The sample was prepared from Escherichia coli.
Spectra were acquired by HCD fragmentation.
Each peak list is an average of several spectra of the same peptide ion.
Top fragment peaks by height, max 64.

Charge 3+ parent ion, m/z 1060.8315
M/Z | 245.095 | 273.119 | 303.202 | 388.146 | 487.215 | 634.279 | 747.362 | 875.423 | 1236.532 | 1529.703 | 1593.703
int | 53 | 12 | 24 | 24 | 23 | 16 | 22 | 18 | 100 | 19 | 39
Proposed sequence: DSGQVFLQPLNPQYPM(+15.99)IPC(+57.02)NESC(+57.02)SVVGK
Match confidence: probable
Stretches of unproven order: D1-Q4, P9-Y14, P15-I17, P18-V25, V26-K28
Ions assigned: 1236.532: y11, 245.095: internal-PM(+15.99), 1593.703: y14, 388.146: b4, 303.202: y3, 487.215: b5, 747.362: b7, 1529.703: y14-CH4SO, 875.423: b8, 634.279: b6, 273.119: internal-SGQ